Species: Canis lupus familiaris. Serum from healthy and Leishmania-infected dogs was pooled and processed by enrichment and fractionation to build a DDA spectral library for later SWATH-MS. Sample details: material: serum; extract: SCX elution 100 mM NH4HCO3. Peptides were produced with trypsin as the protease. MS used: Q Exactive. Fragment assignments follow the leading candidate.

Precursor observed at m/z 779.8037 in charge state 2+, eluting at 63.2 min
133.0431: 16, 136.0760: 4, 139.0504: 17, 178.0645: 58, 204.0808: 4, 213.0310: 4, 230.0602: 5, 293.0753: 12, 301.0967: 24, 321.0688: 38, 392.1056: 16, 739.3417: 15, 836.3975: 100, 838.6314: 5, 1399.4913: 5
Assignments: y6 739.34, y7 836.40, b2 321.07, b3 392.11, a1 133.04, a2 293.08, imm(Y) 136.08
Ranking: {"C[+57.0215]C[+57.0215]ATDDPPTC[+57.0215]YAK": "90%"}
Mass error: +2.0 ppm
Matched intensity: 62%
Cleavages seen: 4 of 12
Observed mass: 1557.593 Da
Order taken from the database: T4-D6, P8-K13